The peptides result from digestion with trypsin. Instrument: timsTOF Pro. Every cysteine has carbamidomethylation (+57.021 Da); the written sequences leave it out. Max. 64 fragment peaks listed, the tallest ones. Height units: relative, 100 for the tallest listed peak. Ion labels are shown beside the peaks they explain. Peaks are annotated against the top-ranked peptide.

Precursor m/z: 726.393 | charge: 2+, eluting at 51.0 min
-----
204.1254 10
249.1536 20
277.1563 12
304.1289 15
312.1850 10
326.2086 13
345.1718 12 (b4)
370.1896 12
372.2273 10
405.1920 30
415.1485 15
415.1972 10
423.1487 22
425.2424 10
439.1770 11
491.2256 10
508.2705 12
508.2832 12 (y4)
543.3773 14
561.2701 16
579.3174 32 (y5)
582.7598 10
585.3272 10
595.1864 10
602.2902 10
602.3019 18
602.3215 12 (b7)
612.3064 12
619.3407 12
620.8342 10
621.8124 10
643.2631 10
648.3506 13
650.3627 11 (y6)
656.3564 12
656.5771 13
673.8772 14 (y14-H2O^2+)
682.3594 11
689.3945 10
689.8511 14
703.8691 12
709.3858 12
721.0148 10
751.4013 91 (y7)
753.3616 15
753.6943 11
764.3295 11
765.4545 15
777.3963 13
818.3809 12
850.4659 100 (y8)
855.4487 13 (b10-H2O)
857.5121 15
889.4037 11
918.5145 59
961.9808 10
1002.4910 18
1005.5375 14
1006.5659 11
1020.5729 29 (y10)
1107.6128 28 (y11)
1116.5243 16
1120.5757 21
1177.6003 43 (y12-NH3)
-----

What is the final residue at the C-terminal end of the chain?
It is arginine (R).

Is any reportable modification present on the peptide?
No, none to report.

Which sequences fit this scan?
SGLSSGLVTAALYGR
Reliability: confident, 99%

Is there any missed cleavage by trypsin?
No.